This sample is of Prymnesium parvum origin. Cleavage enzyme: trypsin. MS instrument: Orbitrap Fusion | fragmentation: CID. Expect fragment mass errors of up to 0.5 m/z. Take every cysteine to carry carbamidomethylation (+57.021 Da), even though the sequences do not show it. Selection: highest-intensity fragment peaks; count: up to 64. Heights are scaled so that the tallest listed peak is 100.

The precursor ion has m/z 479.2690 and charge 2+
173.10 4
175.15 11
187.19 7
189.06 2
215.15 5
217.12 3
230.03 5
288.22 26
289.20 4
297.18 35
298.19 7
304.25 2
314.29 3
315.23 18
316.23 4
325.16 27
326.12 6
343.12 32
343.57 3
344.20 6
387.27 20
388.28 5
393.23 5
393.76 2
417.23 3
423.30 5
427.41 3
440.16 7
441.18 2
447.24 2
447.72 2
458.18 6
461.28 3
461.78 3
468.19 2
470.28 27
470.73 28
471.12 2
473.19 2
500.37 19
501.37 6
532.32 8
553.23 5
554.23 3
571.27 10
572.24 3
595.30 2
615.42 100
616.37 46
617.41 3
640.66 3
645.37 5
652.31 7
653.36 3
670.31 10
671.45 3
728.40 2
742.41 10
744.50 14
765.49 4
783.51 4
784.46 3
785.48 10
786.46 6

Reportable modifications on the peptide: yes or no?
None to report.

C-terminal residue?
Arginine (R)

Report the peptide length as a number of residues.
9 residues long.

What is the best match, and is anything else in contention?
GDGIDLVLR - 99%

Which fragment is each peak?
[(173.10, "b(2)+"), (175.15, "y(1)+"), (230.03, "b(3)+"), (288.22, "y(2)+"), (325.16, "b(4)-H2O+"), (343.12, "b(4)+"), (387.27, "y(3)+"), (388.28, "y(3)+ 13C"), (440.16, "b(5)-H2O+"), (441.18, "b(5)-H2O+ 13C"), (458.18, "b(5)+"), (470.28, "precursor-H2O++"), (500.37, "y(4)+"), (501.37, "y(4)+ 13C"), (553.23, "b(6)-H2O+"), (571.27, "b(6)+"), (572.24, "b(6)+ 13C"), (615.42, "y(5)+"), (616.37, "y(5)+ 13C"), (652.31, "b(7)-H2O+"), (653.36, "b(7)-H2O+ 13C"), (670.31, "b(7)+"), (671.45, "b(7)+ 13C"), (728.40, "y(6)+"), (765.49, "b(8)-H2O+"), (783.51, "b(8)+"), (784.46, "b(8)+ 13C"), (785.48, "y(7)+"), (786.46, "y(7)+ 13C")]

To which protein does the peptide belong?
Non-specific serine/threonine protein kinase (AB1Y20_014301, A0AB34IFE2), residues 1331 to 1339.

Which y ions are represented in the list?
y1, y2, y3, y4, y5, y6 and y7.